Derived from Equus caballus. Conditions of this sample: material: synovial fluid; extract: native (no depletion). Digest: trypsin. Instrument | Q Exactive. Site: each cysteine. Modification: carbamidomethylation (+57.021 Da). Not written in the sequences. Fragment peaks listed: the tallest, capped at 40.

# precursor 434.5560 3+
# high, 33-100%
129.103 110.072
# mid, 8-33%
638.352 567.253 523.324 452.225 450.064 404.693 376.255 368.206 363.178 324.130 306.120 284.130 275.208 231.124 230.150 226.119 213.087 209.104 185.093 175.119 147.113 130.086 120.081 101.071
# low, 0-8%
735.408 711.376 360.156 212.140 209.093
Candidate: DKHADPDFTKK, high, 99%
Precursor error: +3.8 ppm
Explained intensity: 80%
Backbone bonds with an ion: 7 of 10
Protein: Inter-alpha-trypsin inhibitor heavy chain 2 (ITIH2, F7DAF6)
Protein's organism: Equus caballus
Observed mass: 1300.646 Da
Interpreted peaks:
y1-H2O	129.103
imm H	110.072
imm F	120.081
int. DP	213.087
int. TK	230.150
b5	567.253
int. HAD	324.130
y1	147.113
y1-NH3	130.086
b5++	284.130
y6++	368.206
int. DP-CO	185.093
int. HA	209.104
y5	638.352
y2	275.208
b3-H2O	363.178
y4	523.324
y3	376.255
b4	452.225
b2-H2O	226.119
y6	735.408
int. PDF	360.156
int. TK-H2O	212.140